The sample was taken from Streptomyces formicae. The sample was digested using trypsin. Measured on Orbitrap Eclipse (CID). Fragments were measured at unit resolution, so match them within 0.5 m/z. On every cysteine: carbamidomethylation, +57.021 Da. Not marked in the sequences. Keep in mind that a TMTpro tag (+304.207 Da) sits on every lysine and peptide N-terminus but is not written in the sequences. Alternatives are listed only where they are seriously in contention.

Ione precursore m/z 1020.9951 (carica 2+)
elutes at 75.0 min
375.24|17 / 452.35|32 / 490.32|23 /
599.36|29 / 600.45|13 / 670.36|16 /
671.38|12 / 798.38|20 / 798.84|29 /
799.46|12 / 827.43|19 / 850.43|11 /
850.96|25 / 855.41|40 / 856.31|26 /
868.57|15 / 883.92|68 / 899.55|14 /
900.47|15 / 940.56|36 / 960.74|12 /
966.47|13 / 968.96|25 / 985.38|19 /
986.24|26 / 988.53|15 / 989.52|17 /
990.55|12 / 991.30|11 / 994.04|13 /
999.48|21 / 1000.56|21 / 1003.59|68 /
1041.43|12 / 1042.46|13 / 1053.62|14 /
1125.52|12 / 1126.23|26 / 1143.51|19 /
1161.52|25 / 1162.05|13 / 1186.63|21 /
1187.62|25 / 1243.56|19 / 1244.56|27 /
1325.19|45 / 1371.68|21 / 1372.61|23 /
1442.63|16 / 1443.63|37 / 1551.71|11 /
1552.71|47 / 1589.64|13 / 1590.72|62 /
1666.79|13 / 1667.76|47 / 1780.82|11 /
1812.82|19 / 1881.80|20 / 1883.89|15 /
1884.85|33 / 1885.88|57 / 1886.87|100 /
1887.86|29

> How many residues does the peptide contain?
It contains 15 residues.

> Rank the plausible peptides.
FFAQTTGESYDDISR - 0.99

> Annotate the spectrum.
375.24 (y3); 490.32 (y4); 855.41 (y7); 1041.43 (y9); 1243.56 (y11); 1371.68 (y12); 1442.63 (y13); 1589.64 (y14); 452.35 (b1); 599.36 (b2); 670.36 (b3); 798.38 (b4); 899.55 (b5); 1000.56 (b6); 1186.63 (b8); 1551.71 (b11); 1666.79 (b12); 966.47 (y8-H2O); 1125.52 (y10-NH3); 600.45 (b2 13C); 856.31 (y7 13C)

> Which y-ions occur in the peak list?
y3, y4, y7, y9, y11, y12, y13 and y14.

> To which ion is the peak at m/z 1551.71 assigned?
Ion b11 is the peak at m/z 1551.71: the first 11 residues (FFAQTTGESYD), charge 1+.

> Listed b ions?
b1, b2, b3, b4, b5, b6, b8, b11 and b12.

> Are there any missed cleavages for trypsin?
None present.